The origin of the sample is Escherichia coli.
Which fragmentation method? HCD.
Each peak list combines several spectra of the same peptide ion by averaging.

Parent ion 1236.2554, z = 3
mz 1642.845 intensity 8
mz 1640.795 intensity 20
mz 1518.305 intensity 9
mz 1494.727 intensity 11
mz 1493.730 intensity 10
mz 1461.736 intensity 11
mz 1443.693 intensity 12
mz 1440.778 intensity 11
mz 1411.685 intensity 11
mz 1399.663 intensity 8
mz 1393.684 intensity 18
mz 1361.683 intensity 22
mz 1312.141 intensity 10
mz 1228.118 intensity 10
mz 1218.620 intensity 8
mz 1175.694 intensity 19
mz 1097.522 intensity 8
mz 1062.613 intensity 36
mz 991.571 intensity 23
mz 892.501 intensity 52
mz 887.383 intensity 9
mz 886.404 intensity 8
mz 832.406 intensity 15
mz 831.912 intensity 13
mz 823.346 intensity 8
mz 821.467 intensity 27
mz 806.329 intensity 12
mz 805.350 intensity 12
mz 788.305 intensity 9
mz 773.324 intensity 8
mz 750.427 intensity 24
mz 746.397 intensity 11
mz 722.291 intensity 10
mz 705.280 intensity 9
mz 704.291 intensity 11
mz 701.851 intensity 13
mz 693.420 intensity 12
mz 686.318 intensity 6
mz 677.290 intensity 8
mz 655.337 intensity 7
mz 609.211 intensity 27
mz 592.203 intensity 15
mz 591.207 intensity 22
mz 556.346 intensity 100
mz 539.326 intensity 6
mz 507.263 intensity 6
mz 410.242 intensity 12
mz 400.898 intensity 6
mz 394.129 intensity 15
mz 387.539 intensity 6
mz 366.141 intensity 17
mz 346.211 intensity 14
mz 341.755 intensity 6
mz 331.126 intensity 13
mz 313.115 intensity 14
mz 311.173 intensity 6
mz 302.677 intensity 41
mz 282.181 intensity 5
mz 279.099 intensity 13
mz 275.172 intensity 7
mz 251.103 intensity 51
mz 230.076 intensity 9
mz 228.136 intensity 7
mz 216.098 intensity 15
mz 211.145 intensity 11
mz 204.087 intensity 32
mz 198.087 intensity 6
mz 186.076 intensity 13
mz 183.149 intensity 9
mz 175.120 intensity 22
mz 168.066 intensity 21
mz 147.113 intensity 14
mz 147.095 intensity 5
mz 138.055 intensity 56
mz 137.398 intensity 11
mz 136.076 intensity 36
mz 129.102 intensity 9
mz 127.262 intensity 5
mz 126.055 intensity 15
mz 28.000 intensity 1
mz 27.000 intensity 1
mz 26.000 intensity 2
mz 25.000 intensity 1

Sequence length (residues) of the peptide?
A total of 33 residues.

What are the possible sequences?
N(+0.98)YDNTLTVYTTRPDTFM(+15.99)GC(+57.02)TYLAVAAGHPLAQK
Certainty: 99%

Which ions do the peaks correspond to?
129.102 (y1-H2O), 136.076 (imm. Y), 147.113 (y1), 183.149 (int. PL-CO), 198.087 (int. NT-H2O), 211.145 (int. PL), 216.098 (int. NT), 230.076 (int. DN), 251.103 (a2), 275.172 (y2), 279.099 (b2), 282.181 (int. PLA), 313.115 (int. DNT-H2O), 331.126 (int. DNT), 346.211 (y3), 366.141 (a3), 394.129 (b3), 410.242 (int. PLAQ), 539.326 (y5-NH3), 556.346 (y5), 591.207 (b5-H2O), 592.203 (b5-NH3), 609.211 (b5), 693.420 (y6), 704.291 (b6-H2O), 705.280 (b6-NH3), 722.291 (b6), 750.427 (y7), 805.350 (b7-H2O), 806.329 (b7-NH3), 821.467 (y8), 823.346 (b7), 892.501 (y9), 991.571 (y10), 1062.613 (y11), 1175.694 (y12), 1443.693 (b12)

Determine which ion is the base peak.
The peak at m/z 556.346 is the ion y5, which here means the last 5 residues (PLAQK), charge 1+.

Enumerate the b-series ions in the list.
b2, b3, b5, b6, b7 and b12.

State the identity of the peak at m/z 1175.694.
What appears at m/z 1175.694 is y12, namely the last 12 residues (LAVAAGHPLAQK), charge 1+.